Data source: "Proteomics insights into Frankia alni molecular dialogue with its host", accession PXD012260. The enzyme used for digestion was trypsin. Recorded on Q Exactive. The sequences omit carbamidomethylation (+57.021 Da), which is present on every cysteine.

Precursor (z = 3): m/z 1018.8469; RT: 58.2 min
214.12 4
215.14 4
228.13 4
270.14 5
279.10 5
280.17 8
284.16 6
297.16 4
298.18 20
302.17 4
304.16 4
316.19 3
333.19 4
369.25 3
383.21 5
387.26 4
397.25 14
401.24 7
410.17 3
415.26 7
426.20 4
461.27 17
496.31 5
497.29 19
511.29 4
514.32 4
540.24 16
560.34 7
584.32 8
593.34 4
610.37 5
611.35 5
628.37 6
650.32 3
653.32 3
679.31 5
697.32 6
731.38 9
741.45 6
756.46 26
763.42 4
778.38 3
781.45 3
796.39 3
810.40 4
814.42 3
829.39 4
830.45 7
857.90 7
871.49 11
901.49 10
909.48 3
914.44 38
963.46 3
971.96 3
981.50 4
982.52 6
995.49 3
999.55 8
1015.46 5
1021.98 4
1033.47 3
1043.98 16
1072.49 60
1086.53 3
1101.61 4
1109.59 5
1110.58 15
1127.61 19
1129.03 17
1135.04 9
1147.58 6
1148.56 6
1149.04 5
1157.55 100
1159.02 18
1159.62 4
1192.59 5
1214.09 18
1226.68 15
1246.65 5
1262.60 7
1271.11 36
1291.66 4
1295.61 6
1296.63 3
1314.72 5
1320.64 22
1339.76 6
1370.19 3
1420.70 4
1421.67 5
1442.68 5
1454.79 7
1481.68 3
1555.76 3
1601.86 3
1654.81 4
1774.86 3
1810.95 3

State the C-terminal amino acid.
Arginine, i.e. R.

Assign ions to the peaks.
  540.24 y4
  995.49 y8
  829.39 y14++
  857.90 y15++
  914.44 y16++
  971.96 y17++
  1015.46 y18++
  1043.98 y19++
  1072.49 y20++
  1129.03 y21++
  1157.55 y22++
  1214.09 y23++
  1271.11 y24++
  1320.64 y25++
  1370.19 y26++
  1420.70 y27++
  215.14 b2
  316.19 b3
  415.26 b4
  514.32 b5
  628.37 b6
  741.45 b7
  1149.04 y22-NH3++
  1262.60 y24-NH3++
  298.18 b3-H2O
  397.25 b4-H2O
  496.31 b5-H2O
  781.45 b8-NH3
  387.26 a4
  214.12 int VN
  228.13 int NI
  279.10 int DY
  284.16 int TTV-H2O
  302.17 int TTV
  401.24 int TTVV

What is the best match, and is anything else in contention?
ITTVVNIGIGGSDLGPAMAYEALRDYSDR
Assignment confidence: 99%
Also possible: -
Probable co-eluting peptide: VAYPSSVVMNVVPAQEAGVGSLAVFSPPQR, charge 3, m/z 1019.54; its peaks: y4 497.29, y5 584.32, y6 731.38, y7 830.45, y8 901.49, y10 1101.61, b11 1147.58, b12 1246.65, y13 1314.72, y18 1810.95